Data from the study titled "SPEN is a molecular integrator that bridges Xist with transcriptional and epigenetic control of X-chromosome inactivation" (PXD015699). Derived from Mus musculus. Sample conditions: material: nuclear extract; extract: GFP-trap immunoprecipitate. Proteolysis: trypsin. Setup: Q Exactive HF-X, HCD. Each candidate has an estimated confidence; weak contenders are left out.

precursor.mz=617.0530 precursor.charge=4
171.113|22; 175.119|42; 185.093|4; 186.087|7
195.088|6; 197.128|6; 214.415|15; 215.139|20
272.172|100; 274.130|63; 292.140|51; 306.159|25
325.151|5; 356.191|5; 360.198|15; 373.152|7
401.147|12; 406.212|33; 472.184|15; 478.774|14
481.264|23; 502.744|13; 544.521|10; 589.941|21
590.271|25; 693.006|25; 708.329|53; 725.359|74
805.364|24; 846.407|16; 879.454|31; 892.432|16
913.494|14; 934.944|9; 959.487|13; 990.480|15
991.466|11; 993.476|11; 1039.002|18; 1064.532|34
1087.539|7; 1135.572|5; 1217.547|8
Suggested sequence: GPHPPSGLLGHGPQEMRGPQEMR 90%
Modified residues: none | Calculated mass: 2464.1852 Da | Error: -0.9 ppm | Intensity explained: 46% | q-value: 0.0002
Peak annotations:
725.359  y20^3
274.130  b3-18
708.329  y12^2
292.140  b3
175.119  y1
306.159  y2
693.006  y19^3
805.364  y14^2
1039.002  y19^2
990.480  y18^2
913.494  b10
502.744  y8^2
1087.539  y20^2
195.088  int GH
185.093  int PS
Probable co-eluting peptide: VAGQDGSVVQFK, charge 2, m/z 617.83; its peaks: b2 171.113, b4 356.191, y8 879.454, y10 1064.532, y11 1135.572